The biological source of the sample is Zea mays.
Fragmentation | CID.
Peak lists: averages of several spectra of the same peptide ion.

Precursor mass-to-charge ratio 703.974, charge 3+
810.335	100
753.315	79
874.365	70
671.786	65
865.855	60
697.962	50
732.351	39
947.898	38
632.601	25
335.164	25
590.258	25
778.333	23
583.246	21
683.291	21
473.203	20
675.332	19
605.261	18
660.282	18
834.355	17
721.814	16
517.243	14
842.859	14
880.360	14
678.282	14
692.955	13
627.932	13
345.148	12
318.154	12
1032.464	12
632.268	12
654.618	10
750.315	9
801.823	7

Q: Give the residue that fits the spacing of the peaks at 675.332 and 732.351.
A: Subtraction gives 57.019, which matches the residue mass of glycine (G) (57.021).

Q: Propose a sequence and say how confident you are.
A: GGTFQNYYM(ox)YHGGTNLDR
Confidence: almost certain, 99%
Competing matches: n/a

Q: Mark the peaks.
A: {"675.332": "y6", "732.351": "y7", "1032.464": "y9", "590.258": "y10++", "671.786": "y11++", "753.315": "y12++", "810.335": "y13++", "874.365": "y14++", "947.898": "y15++", "632.268": "y15+++", "605.261": "b6", "778.333": "y13-CH4SO++", "801.823": "y13-NH3++", "865.855": "y14-NH3++", "345.148": "b4-H2O", "473.203": "b5-H2O", "750.315": "b7-H2O", "697.962": "precursor-H2O+++", "632.601": "y15+++ isotope"}